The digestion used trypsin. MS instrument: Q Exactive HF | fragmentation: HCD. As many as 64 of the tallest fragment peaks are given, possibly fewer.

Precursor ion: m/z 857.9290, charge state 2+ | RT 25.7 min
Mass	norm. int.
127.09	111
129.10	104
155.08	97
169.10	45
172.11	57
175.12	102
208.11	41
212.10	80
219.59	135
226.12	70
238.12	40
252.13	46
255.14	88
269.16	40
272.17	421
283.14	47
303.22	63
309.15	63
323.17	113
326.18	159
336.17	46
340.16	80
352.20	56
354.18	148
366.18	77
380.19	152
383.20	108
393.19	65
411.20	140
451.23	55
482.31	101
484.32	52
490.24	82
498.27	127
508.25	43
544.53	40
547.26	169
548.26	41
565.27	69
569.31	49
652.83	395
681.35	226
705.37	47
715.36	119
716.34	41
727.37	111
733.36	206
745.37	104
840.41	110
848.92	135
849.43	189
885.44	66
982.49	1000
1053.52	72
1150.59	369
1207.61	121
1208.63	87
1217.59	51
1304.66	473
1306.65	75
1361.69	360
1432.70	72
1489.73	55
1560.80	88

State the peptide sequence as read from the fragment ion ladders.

For precursor m/z 857.9290 and charge 2+: neutral mass 1713.843 Da.

Here is the y series, read from the C-terminus and starting from water plus a proton (19.018):
y1 175.12: +156.10 = R
y2 272.17: +97.05 = P
y4 498.27: +226.10 = a gap consistent with E + P
y5 569.31: +71.04 = A
y7 727.37: +158.06 = a gap consistent with A + S, or G + T
y9 885.44: +158.07 = a gap consistent with A + S, or G + T
y10 982.49: +97.05 = P
y11 1053.52: +71.03 = A
y12 1150.59: +97.07 = P
y13 1207.61: +57.02 = G
y14 1304.66: +97.05 = P
y15 1361.69: +57.03 = G
y 1489.73: +128.04 = a gap consistent with Q, or A + G
From the last y ion up to MH+: 225.12 = a gap consistent with P + Q

b ladder as read from the N-terminus, with a proton (1.007) as the base:
b2 155.08: +154.07 = a gap consistent with G + P
b3 226.12: +71.04 = A
b4 283.14: +57.02 = G
b5 354.18: +71.04 = A
b6 411.20: +57.02 = G
b7 508.25: +97.05 = P
b8 565.27: +57.02 = G
b10 733.36: +168.09 = a gap consistent with A + P
b 1217.59: +484.23 = a gap of unknown composition

The steps fix (154.07 Da)AGAGPGPAP(158.07 Da)(158.06 Da)A(226.10 Da)PR, where a mass stands for residues that they leave open.

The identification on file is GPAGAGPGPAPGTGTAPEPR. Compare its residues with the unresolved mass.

GP weighs 154.074, for the gap of 154.07.
GT weighs 158.069, for the gap of 158.07.
GT weighs 158.069, for the gap of 158.06.
PE weighs 226.095, for the gap of 226.10.
The peptide's calculated mass is 1713.843 Da.

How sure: 99%
Fragment matches:
- a2+, 127.09
- b2+, 155.08
- internal-PA, 169.10
- y1+, 175.12
- b3-H2O+, 208.11
- internal-GPG, 212.10
- b3+, 226.12
- internal-PGP, 252.13
- y2-NH3+, 255.14
- y2+, 272.17
- b4+, 283.14
- internal-GPGP, 309.15
- internal-PGPA, 323.17
- a5+, 326.18
- b5-H2O+, 336.17
- b5+, 354.18
- y3-H2O+, 383.20
- b6-H2O+, 393.19
- b6+, 411.20
- internal-PAGAGP, 451.23
- b7-H2O+, 490.24
- y4+, 498.27
- b7+, 508.25
- b8-H2O+, 547.26
- b8+, 565.27
- y5+, 569.31
- y14++, 652.83
- y15++, 681.35
- b10-H2O+, 715.36
- y7+, 727.37
- b10+, 733.36
- y17++, 745.37
- p-H2O++, 848.92
- p-NH3++, 849.43
- y9+, 885.44
- y10+, 982.49
- y11+, 1053.52
- y12+, 1150.59
- y13+, 1207.61
- b16+, 1217.59
- y14+, 1304.66
- y15+, 1361.69
- y16+, 1432.70
- y17+, 1489.73
- y18+, 1560.80